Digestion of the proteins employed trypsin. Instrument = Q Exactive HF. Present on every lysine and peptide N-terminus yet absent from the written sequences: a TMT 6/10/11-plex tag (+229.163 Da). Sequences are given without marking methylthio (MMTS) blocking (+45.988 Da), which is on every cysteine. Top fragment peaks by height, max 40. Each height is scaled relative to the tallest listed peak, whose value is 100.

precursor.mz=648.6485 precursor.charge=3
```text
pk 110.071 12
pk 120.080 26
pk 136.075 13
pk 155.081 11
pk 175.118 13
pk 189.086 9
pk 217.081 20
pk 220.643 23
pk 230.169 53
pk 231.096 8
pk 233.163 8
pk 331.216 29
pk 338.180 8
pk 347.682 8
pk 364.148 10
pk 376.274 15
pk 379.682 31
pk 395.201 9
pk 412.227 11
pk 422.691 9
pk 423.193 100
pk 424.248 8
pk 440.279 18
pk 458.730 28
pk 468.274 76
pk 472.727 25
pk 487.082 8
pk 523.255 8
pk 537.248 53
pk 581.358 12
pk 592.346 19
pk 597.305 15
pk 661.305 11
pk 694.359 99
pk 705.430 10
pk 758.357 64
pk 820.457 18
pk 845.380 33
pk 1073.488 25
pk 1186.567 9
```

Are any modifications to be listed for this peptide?
Yes, it has oxidation on M14.

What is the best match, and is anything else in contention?
THLCDVEIPGQGPM(ox)R (confidence 99%)

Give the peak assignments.
  423.193 b5++
  694.359 y7-CH4SO
  468.274 b2
  758.357 y7
  230.169 cleaved tag
  537.248 b7++
  845.380 b5
  379.682 y7++
  331.216 b1
  1073.488 b7
  472.727 b6++
  440.279 a2
  597.305 y6-CH4SO
  175.118 y1
  110.071 imm(H)
  581.358 b3
  412.227 y4-CH4SO
  661.305 y6
  155.081 PG internal
  1186.567 b8
  347.682 y7-CH4SO++

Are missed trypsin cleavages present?
No, none.

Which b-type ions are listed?
b1, b2, b3, b5, b6, b7 and b8.